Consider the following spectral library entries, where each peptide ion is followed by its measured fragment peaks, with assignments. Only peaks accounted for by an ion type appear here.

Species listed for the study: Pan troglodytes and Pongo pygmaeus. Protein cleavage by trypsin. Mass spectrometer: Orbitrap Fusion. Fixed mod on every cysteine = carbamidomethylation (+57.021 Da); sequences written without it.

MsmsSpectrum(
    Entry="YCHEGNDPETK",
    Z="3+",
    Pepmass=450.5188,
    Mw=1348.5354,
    mass_to_charge=[129.101, 136.076, 227.104, 230.150, 248.161, 298.098, 430.142, 444.517, 461.161, 474.260, 589.291, 593.748, 647.224, 760.348, 876.295, 889.388, 1102.393, 1349.554],
    RelativeIntensity=[8, 94, 10, 8, 13, 13, 20, 10, 13, 100, 23, 31, 8, 15, 15, 13, 5, 61],
    assignment=["y1-H2O", "imm. Y", "int PE", "y2-H2O", "y2", "int CH", "b7-NH3^2+", "precursor-H2O^3+", "b3", "y4", "y5", "y10^2+", "b5", "y7", "b7", "y8", "b9", "precursor"]
)
Assignment confidence: 99%